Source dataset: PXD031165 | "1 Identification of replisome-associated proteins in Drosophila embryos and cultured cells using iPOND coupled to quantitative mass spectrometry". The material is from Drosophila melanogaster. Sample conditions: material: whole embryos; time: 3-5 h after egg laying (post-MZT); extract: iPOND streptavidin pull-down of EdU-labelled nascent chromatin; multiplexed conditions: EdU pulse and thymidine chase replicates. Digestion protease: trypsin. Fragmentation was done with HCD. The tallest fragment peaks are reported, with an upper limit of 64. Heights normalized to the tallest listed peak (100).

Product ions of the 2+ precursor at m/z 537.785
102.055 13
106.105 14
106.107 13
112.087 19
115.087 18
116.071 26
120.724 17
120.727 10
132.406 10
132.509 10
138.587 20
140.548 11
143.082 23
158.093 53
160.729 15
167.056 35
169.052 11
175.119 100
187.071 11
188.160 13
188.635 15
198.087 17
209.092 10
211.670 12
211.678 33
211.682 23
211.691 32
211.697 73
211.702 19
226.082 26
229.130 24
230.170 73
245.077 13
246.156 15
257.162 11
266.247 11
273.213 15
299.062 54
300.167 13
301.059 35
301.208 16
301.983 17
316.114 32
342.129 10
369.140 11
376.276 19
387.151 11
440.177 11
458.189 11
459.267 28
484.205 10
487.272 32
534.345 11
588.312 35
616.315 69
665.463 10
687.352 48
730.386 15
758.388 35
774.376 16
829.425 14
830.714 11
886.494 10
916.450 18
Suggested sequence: [TMT6plex]-AADEAAAAR
How sure: strong, 90%
PTMs: a TMT 6/10/11-plex tag on the N-terminus
Molecular formula: C41[13C]4H76N13[15N]O16
Intensity explained: 45%
Backbone bonds with an ion: 7 of 8
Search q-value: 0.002
From protein: NudC domain-containing protein 1 (HSP20, Q9VYT5)
Measured neutral mass: 1073.555 Da
Marked peaks: immonium E at 102.055; immonium R-NH3 at 112.087; y1-NH3+ at 158.093; y1+ at 175.119; y2-NH3+ at 229.130; tag ion at 230.170; y2+ at 246.156; a1+ at 273.213; y3-NH3+ at 300.167; b1+ at 301.208; internal ADE at 316.114; internal ADEA at 387.151; y5+ at 459.267; b3+ at 487.272; y6+ at 588.312; b4+ at 616.315; b5+ at 687.352; b6+ at 758.388; y8+ at 774.376; b7+ at 829.425